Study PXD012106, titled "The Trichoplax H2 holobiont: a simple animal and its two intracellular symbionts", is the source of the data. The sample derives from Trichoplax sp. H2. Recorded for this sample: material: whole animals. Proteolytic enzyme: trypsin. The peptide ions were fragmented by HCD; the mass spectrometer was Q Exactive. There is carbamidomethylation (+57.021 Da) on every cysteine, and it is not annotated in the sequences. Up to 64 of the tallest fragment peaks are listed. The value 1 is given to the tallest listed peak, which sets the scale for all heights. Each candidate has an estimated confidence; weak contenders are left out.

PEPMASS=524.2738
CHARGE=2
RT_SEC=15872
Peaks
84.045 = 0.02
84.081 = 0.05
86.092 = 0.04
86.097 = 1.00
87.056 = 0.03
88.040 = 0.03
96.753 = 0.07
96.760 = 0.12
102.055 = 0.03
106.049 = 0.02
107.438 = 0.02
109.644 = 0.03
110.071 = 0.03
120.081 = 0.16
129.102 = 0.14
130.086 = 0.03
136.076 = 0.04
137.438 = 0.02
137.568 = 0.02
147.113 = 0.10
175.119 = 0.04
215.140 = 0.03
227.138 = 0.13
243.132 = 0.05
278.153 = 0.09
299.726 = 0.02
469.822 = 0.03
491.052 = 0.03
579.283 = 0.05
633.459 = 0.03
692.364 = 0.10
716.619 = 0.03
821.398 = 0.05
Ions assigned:
147.11,y1 +K
278.15,y2 +M
579.28,y5 +TAE
692.36,y6 +L
821.40,y7 +E
227.14,b2 +[Acetyl]-AL
129.10,y1-H2O
130.09,y1-NH3
215.14,internal-LT
243.13,internal-LE
84.05,immonium E-H2O
84.08,immonium K-NH3
86.10,immonium L/I
102.06,immonium E
Proposed peptides:
#1 [Acetyl]-ALELTAEMK (prob. 0.99)
Modified residues: acetylation on the N-terminus
Elemental formula: C45H78N10O16S
Bond coverage: 5 of 8
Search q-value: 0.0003
From protein: Fructose-bisphosphate aldolase (TRIADDRAFT_38271, B3S803)
Location: 2-10